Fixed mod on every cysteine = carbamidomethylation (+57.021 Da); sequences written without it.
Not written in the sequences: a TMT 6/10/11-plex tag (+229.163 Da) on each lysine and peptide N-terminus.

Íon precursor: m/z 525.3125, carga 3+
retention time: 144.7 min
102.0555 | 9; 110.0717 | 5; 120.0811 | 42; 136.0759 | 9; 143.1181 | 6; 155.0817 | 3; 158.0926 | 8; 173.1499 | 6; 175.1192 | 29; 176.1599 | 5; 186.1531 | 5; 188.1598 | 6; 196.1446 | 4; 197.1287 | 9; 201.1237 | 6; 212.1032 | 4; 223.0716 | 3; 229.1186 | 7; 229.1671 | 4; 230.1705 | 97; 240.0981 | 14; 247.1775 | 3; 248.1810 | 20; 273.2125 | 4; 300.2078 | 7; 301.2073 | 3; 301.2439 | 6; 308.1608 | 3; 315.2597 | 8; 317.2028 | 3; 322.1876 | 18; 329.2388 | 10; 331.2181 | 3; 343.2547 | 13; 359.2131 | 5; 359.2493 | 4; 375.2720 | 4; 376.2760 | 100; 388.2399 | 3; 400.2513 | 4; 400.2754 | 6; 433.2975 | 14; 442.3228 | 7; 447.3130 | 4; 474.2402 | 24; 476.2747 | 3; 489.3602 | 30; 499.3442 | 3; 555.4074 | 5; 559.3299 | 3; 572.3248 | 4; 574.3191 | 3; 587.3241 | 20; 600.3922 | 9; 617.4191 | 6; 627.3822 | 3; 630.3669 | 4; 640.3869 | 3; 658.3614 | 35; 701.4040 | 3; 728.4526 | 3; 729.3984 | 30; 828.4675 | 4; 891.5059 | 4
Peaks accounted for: y1+ 376.28; y2+ 489.36; y3+ 617.42; b1+ 359.21; b2+ 474.24; b3+ 587.32; b4+ 658.36; b5+ 729.40; b6+ 828.47; y1-NH3+ 359.25; y3-NH3+ 600.39; y4-H2O+ 728.45; a1+ 331.22; a3+ 559.33; a4+ 630.37; a5+ 701.40; immonium E 102.06; whole tag 230.17
Sequences that fit: {"EDLAAVEQIK": "99%"}
PTMs: only the fixed ones | Molecular formula: C64[13C]8H122N14[15N]2O22 | Error: +1.8 ppm | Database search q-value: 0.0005 | From protein: Uncharacterized protein (EHUX00137_LOCUS34138, A0A7S3T8R0) | Location: 105-114 | Organism: Emiliania huxleyi | Measured neutral mass: 1572.916 Da

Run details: The sample analysed here came from Emiliania huxleyi. Protease used: trypsin. Acquisition details: instrument Q Exactive HF, fragmentation HCD.